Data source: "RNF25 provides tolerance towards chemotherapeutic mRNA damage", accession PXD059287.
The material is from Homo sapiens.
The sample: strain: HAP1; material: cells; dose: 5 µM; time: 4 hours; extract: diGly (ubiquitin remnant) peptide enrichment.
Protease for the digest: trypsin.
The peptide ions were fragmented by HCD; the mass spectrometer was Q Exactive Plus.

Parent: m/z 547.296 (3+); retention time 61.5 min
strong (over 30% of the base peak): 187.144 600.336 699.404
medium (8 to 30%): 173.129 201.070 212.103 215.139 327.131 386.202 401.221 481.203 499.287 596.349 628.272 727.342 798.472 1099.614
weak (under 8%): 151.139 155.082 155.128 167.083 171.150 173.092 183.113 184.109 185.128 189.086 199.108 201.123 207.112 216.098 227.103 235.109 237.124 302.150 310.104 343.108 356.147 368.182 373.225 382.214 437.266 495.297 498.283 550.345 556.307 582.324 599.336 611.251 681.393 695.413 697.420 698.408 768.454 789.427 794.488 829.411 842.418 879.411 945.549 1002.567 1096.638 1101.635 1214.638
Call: TIPNDPGFVVTLSNR[Label:13C(6)15N(4)] (very high)
Modified residues: a heavy SILAC label on R15
Formula: C66[13C]6H116N16[15N]4O23
Monoisotopic mass: 1638.8605 Da
Intensity explained: 71%
Bonds covered: 11 of 14
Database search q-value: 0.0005
From protein: Ubiquitin carboxyl-terminal hydrolase 7 (USP7, Q93009)
Order not fixed by the main ion series: T1-I2, P3-N4, S13-N14
Ions assigned: 185.128 [y1], 386.202 [y3], 499.287 [y4], 600.336 [y5], 699.404 [y6], 798.472 [y7], 945.549 [y8], 1002.567 [y9], 1099.614 [y10], 1214.638 [y11], 215.139 [b2], 582.324 [y5-H2O], 681.393 [y6-H2O], 187.144 [a2], 155.082 [internal PG], 173.129 [internal VT-CO], 183.113 [internal VT-H2O], 184.109 [internal PN-CO], 201.123 [internal VT], 212.103 [internal PN], 302.150 [internal PGF], 327.131 [internal PND], 401.221 [internal PGFV], 481.203 [internal PNDPG], 628.272 [internal PNDPGF]